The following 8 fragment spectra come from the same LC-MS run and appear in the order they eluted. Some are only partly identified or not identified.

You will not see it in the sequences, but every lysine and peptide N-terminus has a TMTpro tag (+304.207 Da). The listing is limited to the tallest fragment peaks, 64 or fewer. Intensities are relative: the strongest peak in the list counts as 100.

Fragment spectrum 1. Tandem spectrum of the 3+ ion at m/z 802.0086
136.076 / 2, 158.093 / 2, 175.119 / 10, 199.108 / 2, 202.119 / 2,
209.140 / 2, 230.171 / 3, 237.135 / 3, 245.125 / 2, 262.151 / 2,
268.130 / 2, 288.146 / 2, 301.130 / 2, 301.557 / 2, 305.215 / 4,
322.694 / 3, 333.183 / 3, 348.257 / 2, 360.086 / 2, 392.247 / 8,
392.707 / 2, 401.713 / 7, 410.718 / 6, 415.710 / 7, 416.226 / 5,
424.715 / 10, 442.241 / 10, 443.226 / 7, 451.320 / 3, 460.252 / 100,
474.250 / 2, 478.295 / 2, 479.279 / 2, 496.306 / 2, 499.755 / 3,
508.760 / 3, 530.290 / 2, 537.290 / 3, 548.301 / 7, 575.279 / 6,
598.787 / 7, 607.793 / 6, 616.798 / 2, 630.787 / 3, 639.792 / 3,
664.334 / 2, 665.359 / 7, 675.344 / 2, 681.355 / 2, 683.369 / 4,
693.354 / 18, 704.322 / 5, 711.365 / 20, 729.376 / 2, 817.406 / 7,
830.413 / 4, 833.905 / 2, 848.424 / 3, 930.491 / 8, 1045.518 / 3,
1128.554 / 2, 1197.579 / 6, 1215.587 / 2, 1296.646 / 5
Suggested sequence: SSS[Phospho]YHVS[Phospho]M[Oxidation]DLLEDPTSR 95%
Molecular formula: C88[13C]7H153N23[15N]2O41P2S
Species: Mus musculus
Order not fixed by the main ion series: S3-M8, P14-T15
Identified fragments: 136.076 [imm Y]; 158.093 [y1-NH3]; 175.119 [y1]; 199.108 [internal PT]; 209.140 [internal HV-CO]; 237.135 [internal HV]; 245.125 [y2-NH3]; 262.151 [y2]; 288.146 [y5++]; 301.130 [internal YH]; 305.215 [intact tag]; 392.247 [b1]; 424.715 [b5-H3PO4++]; 442.241 [y4-H2O]; 443.226 [y4-NH3]; 460.252 [y4]; 474.250 [b6-H3PO4++]; 479.279 [b2]; 548.301 [b3-H3PO4]; 575.279 [y5]; 704.322 [y6]; 711.365 [b4-H3PO4]; 817.406 [y7]; 848.424 [b5-H3PO4]; 930.491 [y8]; 1045.518 [y9]; 1128.554 [y10-CH4SO]

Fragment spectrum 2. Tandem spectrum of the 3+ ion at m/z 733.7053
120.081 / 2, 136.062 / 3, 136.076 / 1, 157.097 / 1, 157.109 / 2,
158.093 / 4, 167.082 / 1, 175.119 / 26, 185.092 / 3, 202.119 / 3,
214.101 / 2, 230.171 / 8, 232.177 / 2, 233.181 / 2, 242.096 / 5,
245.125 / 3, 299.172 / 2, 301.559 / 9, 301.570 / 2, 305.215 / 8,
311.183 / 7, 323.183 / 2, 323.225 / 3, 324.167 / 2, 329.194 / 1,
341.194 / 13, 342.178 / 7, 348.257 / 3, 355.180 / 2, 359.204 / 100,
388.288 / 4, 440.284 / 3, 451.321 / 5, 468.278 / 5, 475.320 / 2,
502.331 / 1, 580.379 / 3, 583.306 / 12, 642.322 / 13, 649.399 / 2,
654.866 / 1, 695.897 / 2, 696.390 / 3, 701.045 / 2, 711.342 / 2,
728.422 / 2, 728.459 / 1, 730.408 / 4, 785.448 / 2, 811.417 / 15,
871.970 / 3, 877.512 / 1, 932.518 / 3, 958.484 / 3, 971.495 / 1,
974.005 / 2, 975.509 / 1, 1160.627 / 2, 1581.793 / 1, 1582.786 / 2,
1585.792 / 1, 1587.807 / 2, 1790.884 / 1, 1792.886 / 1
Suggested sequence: YDLDFKS[Phospho]PADPSR 99%
Molecular formula: C83[13C]14H150N19[15N]4O32P
Species: Mus musculus
Order not fixed by the main ion series: P8-D10, P11-S12
Identified fragments: 120.081 [imm F]; 136.076 [imm Y]; 157.097 [internal PS-CO]; 157.109 [y1-H2O]; 158.093 [y1-NH3]; 167.082 [internal PS-H2O]; 175.119 [y1]; 185.092 [internal PS]; 245.125 [y2-NH3]; 305.215 [intact tag]; 341.194 [y3-H2O]; 342.178 [y3-NH3]; 359.204 [y3]; 440.284 [a1]; 468.278 [b1]; 580.379 [internal FK]; 583.306 [b2]; 642.322 [y6]; 695.897 [b6++]; 696.390 [b3]; 701.045 [precursor-H3PO4+++]; 711.342 [y7-H3PO4]; 730.408 [b7-H3PO4++]; 811.417 [b4]; 871.970 [b10-H3PO4++]; 958.484 [b5]

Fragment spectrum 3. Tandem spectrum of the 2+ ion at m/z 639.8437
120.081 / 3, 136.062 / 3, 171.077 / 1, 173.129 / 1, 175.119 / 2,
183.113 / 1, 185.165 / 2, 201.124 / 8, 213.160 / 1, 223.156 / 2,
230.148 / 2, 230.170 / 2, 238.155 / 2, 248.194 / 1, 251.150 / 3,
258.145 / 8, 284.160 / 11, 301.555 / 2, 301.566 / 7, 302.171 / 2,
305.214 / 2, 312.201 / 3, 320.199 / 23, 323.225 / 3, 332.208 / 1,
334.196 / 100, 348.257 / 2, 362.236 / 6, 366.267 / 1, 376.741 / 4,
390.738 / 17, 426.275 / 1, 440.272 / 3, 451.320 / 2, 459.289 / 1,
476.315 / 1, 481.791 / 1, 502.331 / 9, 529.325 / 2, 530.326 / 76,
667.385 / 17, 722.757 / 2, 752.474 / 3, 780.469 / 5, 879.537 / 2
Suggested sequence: GPAHLVTS[Phospho]L 65% / GPAHLVT[Phospho]SL 30%
Positional isomers that this scan does not fully resolve.
Species: Mus musculus
Identified fragments for the first candidate: 185.165 [internal LV-CO]; 201.124 [y2-H3PO4]; 213.160 [internal LV]; 223.156 [internal HL-CO]; 251.150 [internal HL]; 302.171 [y3-H3PO4]; 305.214 [intact tag]; 334.196 [b4++]; 362.236 [b1]; 390.738 [b5++]; 440.272 [b6++]; 459.289 [b2]; 481.791 [b7-H2O++]; 502.331 [a3]; 530.326 [b3]; 667.385 [b4]; 752.474 [a5]; 780.469 [b5]; 879.537 [b6]

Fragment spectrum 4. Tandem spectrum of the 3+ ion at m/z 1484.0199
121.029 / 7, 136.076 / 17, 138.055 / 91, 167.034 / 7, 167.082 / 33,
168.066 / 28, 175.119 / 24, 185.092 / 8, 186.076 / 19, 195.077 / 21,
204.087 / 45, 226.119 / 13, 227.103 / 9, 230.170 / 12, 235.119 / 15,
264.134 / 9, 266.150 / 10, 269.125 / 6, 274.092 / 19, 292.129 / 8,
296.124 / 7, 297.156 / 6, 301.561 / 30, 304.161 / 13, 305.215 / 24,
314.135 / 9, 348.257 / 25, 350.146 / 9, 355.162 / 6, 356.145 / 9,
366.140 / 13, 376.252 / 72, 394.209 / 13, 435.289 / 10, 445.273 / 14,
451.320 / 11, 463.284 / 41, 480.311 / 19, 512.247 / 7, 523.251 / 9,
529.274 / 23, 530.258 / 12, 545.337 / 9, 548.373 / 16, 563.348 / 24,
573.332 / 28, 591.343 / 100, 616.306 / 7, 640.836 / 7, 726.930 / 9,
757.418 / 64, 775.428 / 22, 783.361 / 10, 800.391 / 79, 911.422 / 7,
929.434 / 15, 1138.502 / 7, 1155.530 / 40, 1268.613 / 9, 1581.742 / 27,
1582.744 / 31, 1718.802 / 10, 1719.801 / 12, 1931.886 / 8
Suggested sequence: ASQPS[Phospho]PPAQEAGYSTLAQSYTPDHPSELPEEPSSPQER 45% / ASQPSPPAQEAGYSTLAQSYT[Phospho]PDHPSELPEEPSSPQER 15% / ASQPSPPAQEAGYS[Phospho]TLAQSYTPDHPSELPEEPSSPQER 10% / ASQPSPPAQEAGYSTLAQS[Phospho]YTPDHPSELPEEPSSPQER 10%
Positional isomers that this scan does not fully resolve.
Identified fragments for the first candidate: 136.076 [imm Y]; 167.082 [internal PS-H2O]; 175.119 [y1]; 185.092 [internal PS]; 226.119 [internal QP]; 227.103 [internal PE]; 235.119 [internal HP]; 266.150 [internal PPA]; 292.129 [internal AGY]; 296.124 [internal TPD-H2O]; 297.156 [internal PAQ]; 304.161 [y2]; 305.215 [intact tag]; 314.135 [internal TPD]; 348.257 [a1]; 350.146 [internal PDH]; 355.162 [internal PQE]; 356.145 [internal PEE]; 376.252 [b1]; 394.209 [internal PPAQ]; 435.289 [a2]; 445.273 [b2-H2O]; 463.284 [b2]; 512.247 [y4-NH3]; 523.251 [internal PPAQE]; 529.274 [y4]; 563.348 [a3]; 573.332 [b3-H2O]; 591.343 [b3]; 616.306 [y5]; 757.418 [b5-H3PO4]; 783.361 [y7-NH3]; 800.391 [y7]; 911.422 [y8-H2O]; 929.434 [y8]; 1138.502 [y10-NH3]; 1155.530 [y10]; 1268.613 [y11]; 1581.742 [y14]; 1582.744 [y14 isotope]; 1718.802 [y15]; 1719.801 [y15 isotope]

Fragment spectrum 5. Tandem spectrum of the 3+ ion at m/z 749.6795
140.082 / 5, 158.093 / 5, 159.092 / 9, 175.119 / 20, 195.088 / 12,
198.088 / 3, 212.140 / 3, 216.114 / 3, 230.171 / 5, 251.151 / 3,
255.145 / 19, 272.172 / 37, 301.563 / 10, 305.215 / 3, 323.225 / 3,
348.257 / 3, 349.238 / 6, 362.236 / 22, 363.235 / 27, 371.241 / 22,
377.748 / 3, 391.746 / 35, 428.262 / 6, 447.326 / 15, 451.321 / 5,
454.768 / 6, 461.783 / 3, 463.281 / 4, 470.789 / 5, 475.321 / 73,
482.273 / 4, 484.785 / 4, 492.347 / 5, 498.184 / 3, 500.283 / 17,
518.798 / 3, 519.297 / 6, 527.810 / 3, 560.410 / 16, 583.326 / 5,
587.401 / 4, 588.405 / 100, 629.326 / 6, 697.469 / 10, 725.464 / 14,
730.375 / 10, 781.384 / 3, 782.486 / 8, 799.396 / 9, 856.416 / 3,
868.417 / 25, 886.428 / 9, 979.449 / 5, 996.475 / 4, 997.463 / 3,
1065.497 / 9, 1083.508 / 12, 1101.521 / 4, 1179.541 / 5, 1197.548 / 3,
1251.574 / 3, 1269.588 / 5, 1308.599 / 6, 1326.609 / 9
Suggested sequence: GLLHGWS[Phospho]QSS[Phospho]TEEVPR 80% / GLLHGWS[Phospho]QS[Phospho]STEEVPR 15%
Positional isomers that this scan does not fully resolve.
Species: Mus musculus
Identified fragments for the first candidate: 158.093 [y1-NH3]; 159.092 [imm W]; 175.119 [y1]; 195.088 [internal HG]; 251.151 [internal LH]; 255.145 [y2-NH3]; 272.172 [y2]; 305.215 [intact tag]; 362.236 [b1]; 363.235 [b4++]; 371.241 [y3]; 391.746 [b5++]; 447.326 [a2]; 475.321 [b2]; 482.273 [y4-H2O]; 484.785 [b6++]; 500.283 [y4]; 519.297 [b7-H3PO4++]; 560.410 [a3]; 583.326 [b8-H3PO4++]; 588.405 [b3]; 629.326 [y5]; 697.469 [a4]; 725.464 [b4]; 730.375 [y6]; 782.486 [b5]; 799.396 [y7-H3PO4]; 886.428 [y8-H3PO4]

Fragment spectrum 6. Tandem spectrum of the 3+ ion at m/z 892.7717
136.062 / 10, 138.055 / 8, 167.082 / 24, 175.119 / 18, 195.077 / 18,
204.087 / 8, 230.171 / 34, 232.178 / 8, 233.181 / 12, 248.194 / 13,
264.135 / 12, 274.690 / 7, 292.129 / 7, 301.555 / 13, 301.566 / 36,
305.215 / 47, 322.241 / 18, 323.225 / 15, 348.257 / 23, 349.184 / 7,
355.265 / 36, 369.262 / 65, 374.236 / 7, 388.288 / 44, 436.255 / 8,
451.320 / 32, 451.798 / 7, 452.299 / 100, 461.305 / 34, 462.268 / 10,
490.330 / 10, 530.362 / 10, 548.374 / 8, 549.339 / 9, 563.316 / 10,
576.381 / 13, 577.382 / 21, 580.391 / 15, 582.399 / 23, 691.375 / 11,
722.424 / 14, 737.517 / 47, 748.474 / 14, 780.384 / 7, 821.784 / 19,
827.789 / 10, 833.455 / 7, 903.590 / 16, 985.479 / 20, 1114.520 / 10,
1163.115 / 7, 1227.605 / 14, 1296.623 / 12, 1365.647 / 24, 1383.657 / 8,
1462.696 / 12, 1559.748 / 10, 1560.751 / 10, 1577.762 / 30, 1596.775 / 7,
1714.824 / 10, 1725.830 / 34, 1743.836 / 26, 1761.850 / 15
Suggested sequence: KPS[Phospho]PPSS[Phospho]LEMYQTLSSR 90% / KPS[Phospho]PPS[Phospho]SLEMYQTLSSR 10%
Positional isomers that this scan does not fully resolve.
Molecular formula: C98[13C]14H186N24[15N]4O40P2S
Species: Mus musculus
Order not fixed by the main ion series: P2-S7, M10-Y11
Identified fragments for the first candidate: 175.119 [y1]; 305.215 [intact tag]; 349.184 [y3]; 369.262 [b1++]; 452.299 [b3-H3PO4++]; 462.268 [y4]; 563.316 [y5]; 691.375 [y6]; 737.517 [b1]; 903.590 [b3-H3PO4]; 985.479 [y8]; 1114.520 [y9]; 1227.605 [y10]; 1296.623 [y11-H3PO4]; 1383.657 [y12-H3PO4]; 1577.762 [y14-H3PO4]

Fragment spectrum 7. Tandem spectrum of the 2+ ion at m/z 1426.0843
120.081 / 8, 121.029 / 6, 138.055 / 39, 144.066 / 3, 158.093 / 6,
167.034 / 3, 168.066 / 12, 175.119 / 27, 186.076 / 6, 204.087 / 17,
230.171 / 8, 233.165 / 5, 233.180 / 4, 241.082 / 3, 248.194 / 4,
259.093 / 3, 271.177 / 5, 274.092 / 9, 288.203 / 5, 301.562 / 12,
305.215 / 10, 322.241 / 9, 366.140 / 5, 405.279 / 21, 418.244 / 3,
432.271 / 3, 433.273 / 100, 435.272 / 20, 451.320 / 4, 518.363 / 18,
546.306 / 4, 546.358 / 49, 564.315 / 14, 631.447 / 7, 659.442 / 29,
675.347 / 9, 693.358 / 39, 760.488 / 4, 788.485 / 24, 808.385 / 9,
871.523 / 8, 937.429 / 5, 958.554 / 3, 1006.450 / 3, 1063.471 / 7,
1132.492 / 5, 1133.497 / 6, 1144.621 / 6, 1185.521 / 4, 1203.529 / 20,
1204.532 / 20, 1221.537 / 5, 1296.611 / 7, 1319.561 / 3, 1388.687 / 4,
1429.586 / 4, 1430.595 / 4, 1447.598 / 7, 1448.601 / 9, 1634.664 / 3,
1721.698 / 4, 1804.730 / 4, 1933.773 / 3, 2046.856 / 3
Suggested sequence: QIIEM[Oxidation]S[Phospho]ADEDASGS[Phospho]EDEEFIR 95%
Molecular formula: C105[13C]7H178N26[15N]2O52P2S
Species: Mus musculus
Order not fixed by the main ion series: M5-S14
Identified fragments: 120.081 [imm F]; 158.093 [y1-NH3]; 175.119 [y1]; 241.082 [internal EE-H2O]; 259.093 [internal EE]; 271.177 [y2-NH3]; 288.203 [y2]; 305.215 [intact tag]; 405.279 [a1]; 418.244 [y3-NH3]; 433.273 [b1]; 435.272 [y3]; 518.363 [a2]; 546.306 [y4-H2O]; 546.358 [b2]; 564.315 [y4]; 631.447 [a3]; 659.442 [b3]; 675.347 [y5-H2O]; 693.358 [y5]; 760.488 [a4]; 788.485 [b4]; 808.385 [y6]; 871.523 [b5-CH4SO]; 937.429 [y7]; 1006.450 [y8-H3PO4]; 1063.471 [y9-H3PO4]; 1221.537 [y11-H3PO4]

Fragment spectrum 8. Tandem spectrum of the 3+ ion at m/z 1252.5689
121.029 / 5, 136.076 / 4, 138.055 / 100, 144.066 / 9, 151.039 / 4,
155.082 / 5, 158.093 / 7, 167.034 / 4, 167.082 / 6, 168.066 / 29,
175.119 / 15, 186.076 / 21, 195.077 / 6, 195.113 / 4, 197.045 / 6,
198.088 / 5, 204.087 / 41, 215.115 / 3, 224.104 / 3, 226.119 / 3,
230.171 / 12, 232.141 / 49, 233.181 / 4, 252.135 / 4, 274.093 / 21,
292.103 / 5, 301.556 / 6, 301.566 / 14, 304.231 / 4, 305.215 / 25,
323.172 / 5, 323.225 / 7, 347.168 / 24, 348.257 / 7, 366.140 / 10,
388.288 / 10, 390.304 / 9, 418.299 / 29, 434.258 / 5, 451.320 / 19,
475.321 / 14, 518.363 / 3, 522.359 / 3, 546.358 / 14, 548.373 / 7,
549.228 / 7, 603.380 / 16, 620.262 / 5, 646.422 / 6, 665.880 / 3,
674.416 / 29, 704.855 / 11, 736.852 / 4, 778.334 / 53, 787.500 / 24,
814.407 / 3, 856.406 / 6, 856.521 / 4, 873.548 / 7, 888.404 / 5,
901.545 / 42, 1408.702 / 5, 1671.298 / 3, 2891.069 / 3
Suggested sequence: LGAGALNPGS[Phospho]YAS[Phospho]LEDTSDKM[Oxidation]DGTASDDGR 35% / LGAGALNPGS[Phospho]Y[Phospho]ASLEDTSDKM[Oxidation]DGTASDDGR 25% / LGAGALNPGSY[Phospho]AS[Phospho]LEDTSDKM[Oxidation]DGTASDDGR 15%
Positional isomers that this scan does not fully resolve.
Identified fragments for the first candidate: 136.076 [imm Y]; 155.082 [internal PG]; 158.093 [y1-NH3]; 175.119 [y1]; 215.115 [y2-NH3]; 232.141 [y2]; 305.215 [intact tag]; 347.168 [y3]; 390.304 [a1]; 418.299 [b1]; 475.321 [b2]; 518.363 [a3]; 546.358 [b3]; 549.228 [y5]; 603.380 [b4]; 620.262 [y6]; 646.422 [a5]; 674.416 [b5]; 704.855 [y11-CH4SO++]; 736.852 [y11++]; 778.334 [y8]; 787.500 [b6]; 856.406 [y14-CH4SO++]; 873.548 [a7]; 888.404 [y14++]; 901.545 [b7]; 1408.702 [y11-CH4SO]

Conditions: Sample from Mus musculus. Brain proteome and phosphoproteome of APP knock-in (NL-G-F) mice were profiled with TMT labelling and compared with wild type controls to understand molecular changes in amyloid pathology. Brains lysed, digested, labeled with 16 TMT tags and pooled; basic pH RP fractionation, 95% phosphopeptide enrichment and 5% whole proteome; nano-LC 2.5 h (proteome) or 4 h (phospho) gradient on Q Exactive HF. Experimental condition: material: brain. Digested with trypsin. For these measurements the instrument was Q Exactive HF and fragmentation was done by HCD.